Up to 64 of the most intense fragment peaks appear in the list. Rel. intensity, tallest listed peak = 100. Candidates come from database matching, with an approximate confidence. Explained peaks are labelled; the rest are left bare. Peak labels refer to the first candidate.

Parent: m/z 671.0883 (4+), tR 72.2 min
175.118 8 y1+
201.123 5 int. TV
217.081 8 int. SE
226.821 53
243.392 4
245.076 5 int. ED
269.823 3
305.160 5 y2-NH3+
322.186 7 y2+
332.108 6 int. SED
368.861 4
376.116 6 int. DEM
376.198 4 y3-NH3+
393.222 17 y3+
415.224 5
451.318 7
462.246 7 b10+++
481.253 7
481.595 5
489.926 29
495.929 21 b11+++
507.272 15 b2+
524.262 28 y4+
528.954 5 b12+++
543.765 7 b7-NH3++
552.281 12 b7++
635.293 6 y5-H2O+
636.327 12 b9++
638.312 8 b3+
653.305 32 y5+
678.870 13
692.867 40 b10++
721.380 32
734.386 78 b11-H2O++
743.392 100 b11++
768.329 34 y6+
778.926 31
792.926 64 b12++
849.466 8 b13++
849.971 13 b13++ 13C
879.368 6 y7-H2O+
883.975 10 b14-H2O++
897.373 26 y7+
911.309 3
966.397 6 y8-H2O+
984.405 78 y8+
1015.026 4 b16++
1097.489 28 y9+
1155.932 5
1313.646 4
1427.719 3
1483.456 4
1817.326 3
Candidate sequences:
- (tmtpro)-SDMTHARPALTVLSEDEMAFR	secure
Modified residues: a TMTpro tag on the N-terminus; Monoisotopic mass: 2680.3274 Da; Precursor error: -1.2 ppm; Explained intensity: 77%; Backbone bonds with an ion: 15 of 20; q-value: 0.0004; Species: Bdellovibrio bacteriovorus; Precursor neutral mass: 2680.324 Da

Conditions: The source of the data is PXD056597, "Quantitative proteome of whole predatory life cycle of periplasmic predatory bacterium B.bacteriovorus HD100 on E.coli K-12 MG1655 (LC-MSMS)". Species of origin: Bdellovibrio bacteriovorus HD100. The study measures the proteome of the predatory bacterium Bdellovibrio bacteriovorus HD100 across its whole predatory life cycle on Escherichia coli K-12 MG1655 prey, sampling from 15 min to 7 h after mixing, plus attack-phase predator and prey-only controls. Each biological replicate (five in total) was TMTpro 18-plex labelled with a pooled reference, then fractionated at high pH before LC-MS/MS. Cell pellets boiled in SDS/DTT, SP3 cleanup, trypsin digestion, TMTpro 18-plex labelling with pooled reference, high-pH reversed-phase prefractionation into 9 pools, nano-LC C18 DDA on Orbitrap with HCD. The sample: strain: HD100 and K-12 MG1655; material: cell pellet; genotype: wild type; medium: Ca/HEPES buffer. Digestion was done with trypsin. The spectra were recorded on Orbitrap Fusion Lumos.